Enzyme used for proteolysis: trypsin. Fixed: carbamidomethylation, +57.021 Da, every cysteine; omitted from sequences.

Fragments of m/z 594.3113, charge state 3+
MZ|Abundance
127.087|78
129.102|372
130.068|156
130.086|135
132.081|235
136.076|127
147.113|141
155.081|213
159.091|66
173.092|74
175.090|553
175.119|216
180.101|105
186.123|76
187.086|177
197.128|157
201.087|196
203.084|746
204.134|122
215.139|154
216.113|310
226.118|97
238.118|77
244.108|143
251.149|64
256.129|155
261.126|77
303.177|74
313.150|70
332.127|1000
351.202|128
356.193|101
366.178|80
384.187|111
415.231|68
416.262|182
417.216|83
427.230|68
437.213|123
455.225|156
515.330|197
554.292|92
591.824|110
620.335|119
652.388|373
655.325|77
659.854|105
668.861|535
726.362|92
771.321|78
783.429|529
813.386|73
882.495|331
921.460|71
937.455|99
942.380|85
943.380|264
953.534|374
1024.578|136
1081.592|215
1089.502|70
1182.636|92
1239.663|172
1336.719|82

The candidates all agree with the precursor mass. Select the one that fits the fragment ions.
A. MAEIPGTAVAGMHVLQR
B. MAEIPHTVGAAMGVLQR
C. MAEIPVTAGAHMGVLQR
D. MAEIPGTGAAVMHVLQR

Result: D, MAEIPGTGAAVMHVLQR. Matched fragment ions of the b and y series: 15 for A, 10 for B, 10 for C and 18 for D.

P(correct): 0.99
Peak assignments: PG-28 internal 127.087, PG internal 155.081, AE-28 internal 173.092, a2 175.090, y1 175.119, AE internal 201.087, b2 203.084, PGT-18 internal 238.118, PGT internal 256.129, y2 303.177, PGTG internal 313.150, b3 332.127, PGTGA internal 384.187, y3 416.262, PGTGAA internal 455.225, y4 515.330, y11^2 591.824, y12^2 620.335, y5 652.388, y13-18^2 659.854, y13^2 668.861, y6 783.429, y7 882.495, y8 953.534, y9 1024.578, y10 1081.592, y11 1182.636, y12 1239.663, y13 1336.719